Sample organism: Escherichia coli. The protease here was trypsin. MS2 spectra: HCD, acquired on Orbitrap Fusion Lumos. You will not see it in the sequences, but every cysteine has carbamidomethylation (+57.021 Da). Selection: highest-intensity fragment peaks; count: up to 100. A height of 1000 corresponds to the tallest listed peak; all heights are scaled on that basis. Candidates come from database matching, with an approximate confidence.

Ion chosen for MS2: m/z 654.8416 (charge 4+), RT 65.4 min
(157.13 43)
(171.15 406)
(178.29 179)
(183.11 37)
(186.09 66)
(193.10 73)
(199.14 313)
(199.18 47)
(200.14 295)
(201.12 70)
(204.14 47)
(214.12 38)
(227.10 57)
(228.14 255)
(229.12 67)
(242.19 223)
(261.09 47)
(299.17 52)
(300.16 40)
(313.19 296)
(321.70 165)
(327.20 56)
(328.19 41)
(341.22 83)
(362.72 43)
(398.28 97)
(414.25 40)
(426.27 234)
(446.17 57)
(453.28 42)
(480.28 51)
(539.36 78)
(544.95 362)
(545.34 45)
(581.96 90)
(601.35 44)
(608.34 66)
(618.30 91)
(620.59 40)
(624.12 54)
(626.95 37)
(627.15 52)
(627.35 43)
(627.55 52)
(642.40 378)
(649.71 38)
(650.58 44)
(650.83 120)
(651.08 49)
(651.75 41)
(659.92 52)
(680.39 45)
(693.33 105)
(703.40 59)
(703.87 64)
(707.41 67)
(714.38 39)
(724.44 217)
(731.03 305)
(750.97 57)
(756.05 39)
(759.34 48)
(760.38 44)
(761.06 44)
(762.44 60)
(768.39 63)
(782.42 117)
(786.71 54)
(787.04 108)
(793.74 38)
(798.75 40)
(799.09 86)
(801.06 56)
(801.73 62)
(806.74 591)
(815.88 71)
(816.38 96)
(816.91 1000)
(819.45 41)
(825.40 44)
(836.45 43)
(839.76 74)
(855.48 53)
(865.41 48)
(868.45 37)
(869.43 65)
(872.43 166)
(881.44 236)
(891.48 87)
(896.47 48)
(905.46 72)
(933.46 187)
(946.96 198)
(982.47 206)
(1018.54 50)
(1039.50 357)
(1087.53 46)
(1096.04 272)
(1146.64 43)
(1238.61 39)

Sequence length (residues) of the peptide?
Peptide length = 23 residues.

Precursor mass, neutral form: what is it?
2615.337 Da, calculated as (m/z − 1.00728) × 4.

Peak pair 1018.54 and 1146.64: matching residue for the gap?
It works out to 128.10, which fits lysine (K) (residue mass 128.09).

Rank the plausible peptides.
VVNIINAMEPEMEKLSDEELKGK (confident, 99%)

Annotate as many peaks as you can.
171.15 a2+, 183.11 int(LS-H2O), 186.09 int(NA), 199.14 b2+, 200.14 int(NI-CO), 201.12 int(LS), 204.14 y2+, 214.12 int(VN), 227.10 int(EP), 228.14 int(NI), 242.19 int(KL), 261.09 int(ME), 299.17 int(INA), 313.19 b3+, 327.20 int(VNI), 341.22 int(NII), 398.28 a4+, 426.27 b4+, 446.17 int(NAME), 539.36 b5+, 544.95 y14+++, 650.58 p-NH3++++, 650.83 p-NH3++++ M+1, 651.08 p-NH3++++ M+2, 693.33 y18+++, 703.40 y6+, 703.87 y12++, 707.41 b7-NH3+, 724.44 b7+, 731.03 y19+++, 768.39 y13++, 806.74 y21+++, 816.91 y14++, 839.76 y22+++, 855.48 b8+, 872.43 y15-H2O++, 881.44 y15++, 905.46 y8+, 946.96 y16++, 982.47 y17++, 1018.54 y9+, 1039.50 y18++, 1087.53 y19-NH3++, 1096.04 y19++, 1146.64 y10+

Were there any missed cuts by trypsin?
Yes: after K14 and K21 (2 in all).

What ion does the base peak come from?
m/z 816.91 is labelled y14++, which refers to the last 14 residues (PEMEKLSDEELKGK), charge 2+.

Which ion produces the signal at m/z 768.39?
At m/z 768.39: y13++, corresponding to the last 13 residues (EMEKLSDEELKGK), charge 2+.

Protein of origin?
Protein translocase subunit SecA (secA, Q8X996), residues 24 to 46.